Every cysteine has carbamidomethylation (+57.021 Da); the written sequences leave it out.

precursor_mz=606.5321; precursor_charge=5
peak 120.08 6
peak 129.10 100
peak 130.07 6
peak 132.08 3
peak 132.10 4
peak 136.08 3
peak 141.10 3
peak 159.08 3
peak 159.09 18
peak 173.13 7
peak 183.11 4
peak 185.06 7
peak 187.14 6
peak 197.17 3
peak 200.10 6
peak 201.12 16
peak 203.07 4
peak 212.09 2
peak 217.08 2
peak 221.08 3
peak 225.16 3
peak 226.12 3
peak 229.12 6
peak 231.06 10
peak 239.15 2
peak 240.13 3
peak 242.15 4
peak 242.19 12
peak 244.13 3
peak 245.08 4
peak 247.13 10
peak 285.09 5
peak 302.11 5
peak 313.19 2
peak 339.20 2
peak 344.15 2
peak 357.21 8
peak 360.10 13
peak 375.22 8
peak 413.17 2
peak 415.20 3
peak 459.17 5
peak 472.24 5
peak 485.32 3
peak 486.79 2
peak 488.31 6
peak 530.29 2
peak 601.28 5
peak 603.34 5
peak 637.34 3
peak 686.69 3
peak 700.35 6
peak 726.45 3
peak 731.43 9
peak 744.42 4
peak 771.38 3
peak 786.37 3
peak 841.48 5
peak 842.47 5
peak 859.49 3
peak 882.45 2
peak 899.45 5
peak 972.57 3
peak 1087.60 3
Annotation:
132.10	y1
247.13	y2
375.22	y3
488.31	y4
603.34	y5
731.43	y6
859.49	y7
972.57	y8
486.79	y8++
1087.60	y9
637.34	y10++
242.19	b2
357.21	b3
472.24	b4
601.28	b5
700.35	b6
771.38	b7
899.45	b8
229.12	y2-H2O
841.48	y7-H2O
842.47	y7-NH3
225.16	b2-NH3
339.20	b3-H2O
313.19	internal-AQL
344.15	internal-DEV
360.10	internal-DDE
415.20	internal-LWD
459.17	internal-DDEV
159.09	imm W
Rank 1: LKDDEVAQLKKSADTLWDIQKDLKDL - 0.99
Modifications: none | Error: +3.7 ppm | Explained intensity: 40% | Bonds covered: 17 of 25 | Organism: Homo sapiens

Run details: The analysed material came from Homo sapiens. Fragmentation = HCD.